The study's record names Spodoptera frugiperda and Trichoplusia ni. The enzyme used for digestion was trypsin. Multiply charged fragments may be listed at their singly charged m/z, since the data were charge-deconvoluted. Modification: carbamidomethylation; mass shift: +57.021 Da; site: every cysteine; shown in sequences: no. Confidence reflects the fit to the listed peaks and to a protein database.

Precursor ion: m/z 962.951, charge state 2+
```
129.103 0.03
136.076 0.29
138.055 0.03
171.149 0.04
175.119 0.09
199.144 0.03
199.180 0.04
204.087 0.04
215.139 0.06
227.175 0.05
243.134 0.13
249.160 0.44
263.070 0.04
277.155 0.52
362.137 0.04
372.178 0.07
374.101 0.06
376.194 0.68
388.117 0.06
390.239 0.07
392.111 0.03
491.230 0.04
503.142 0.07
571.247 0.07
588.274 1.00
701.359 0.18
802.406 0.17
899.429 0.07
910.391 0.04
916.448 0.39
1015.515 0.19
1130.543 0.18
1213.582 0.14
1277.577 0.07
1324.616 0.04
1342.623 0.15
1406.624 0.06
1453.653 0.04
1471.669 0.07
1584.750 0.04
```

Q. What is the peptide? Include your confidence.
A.
  YLLEEM[Oxidation]DVNTLPDGGSR (secure)

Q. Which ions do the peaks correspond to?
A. imm(Y) at 136.076 | y1 at 175.119 | internal LL-CO at 199.180 | internal TL at 215.139 | internal LL at 227.175 | internal LE at 243.134 | a2 at 249.160 | internal M[Oxidation]D at 263.070 | b2 at 277.155 | internal M[Oxidation]DV at 362.137 | internal LEE at 372.178 | internal EM[Oxidation]D-H2O at 374.101 | y4 at 376.194 | b3 at 390.239 | internal EM[Oxidation]D at 392.111 | y6-NH3 at 571.247 | y6 at 588.274 | y7 at 701.359 | y8 at 802.406 | y9-NH3 at 899.429 | b7 at 910.391 | y9 at 916.448 | y10 at 1015.515 | y11 at 1130.543 | y12-CH4SO at 1213.582 | y12 at 1277.577 | y13-CH4SO at 1342.623 | y13 at 1406.624 | y14-CH4SO at 1471.669 | y15-CH4SO at 1584.750